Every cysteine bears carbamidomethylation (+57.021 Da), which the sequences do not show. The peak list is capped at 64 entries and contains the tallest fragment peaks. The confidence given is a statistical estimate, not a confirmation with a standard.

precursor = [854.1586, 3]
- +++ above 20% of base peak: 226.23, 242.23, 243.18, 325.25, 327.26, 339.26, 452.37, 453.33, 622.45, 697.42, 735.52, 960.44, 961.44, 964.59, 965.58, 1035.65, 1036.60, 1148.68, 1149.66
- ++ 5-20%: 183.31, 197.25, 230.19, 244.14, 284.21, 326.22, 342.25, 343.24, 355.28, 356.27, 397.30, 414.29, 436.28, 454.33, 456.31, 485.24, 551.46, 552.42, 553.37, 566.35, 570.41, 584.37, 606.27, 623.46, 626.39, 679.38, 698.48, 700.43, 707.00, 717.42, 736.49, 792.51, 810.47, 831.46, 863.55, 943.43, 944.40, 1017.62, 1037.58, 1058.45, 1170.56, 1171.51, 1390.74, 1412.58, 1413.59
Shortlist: {"AGLITNFNEPINQIATQIAVLIAK[+8.0142]": "99%"}
Modifications: a heavy SILAC label on K24
Formula: C110[13C]6H194N28[15N]2O34
Bonds covered: 18 of 23
Protein: Importin-11 (IPO11, Q9UI26)
Protein positions: 92-115
Neutral mass: 2559.454 Da
Residues the ladder does not order: A1-L3, P10-I11, N12-Q13, A23-K24
Peak identities: 226.23: y2 | 339.26: y3 | 452.37: y4 | 551.46: y5 | 622.45: y6 | 735.52: y7 | 863.55: y8 | 964.59: y9 | 1035.65: y10 | 1148.68: y11 | 1390.74: y13 | 242.23: b3 | 355.28: b4 | 456.31: b5 | 570.41: b6 | 717.42: b7 | 831.46: b8 | 960.44: b9 | 1170.56: b11 | 707.00: b13 2+ | 1017.62: y10-H2O | 700.43: b7-NH3 | 943.43: b9-NH3 | 327.26: a4 | 623.46: y6 isotope | 736.49: y7 isotope | 944.40: b9-NH3 isotope | 961.44: b9 isotope | 965.58: y9 isotope | 1036.60: y10 isotope | 1149.66: y11 isotope

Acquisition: The sample analysed here came from Homo sapiens. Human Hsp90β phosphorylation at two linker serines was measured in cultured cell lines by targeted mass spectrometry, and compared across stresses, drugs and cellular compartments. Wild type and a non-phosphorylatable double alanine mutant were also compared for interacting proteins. The instrument in this experiment was Orbitrap Fusion. The fragment scans are low resolution (about ±0.5 m/z).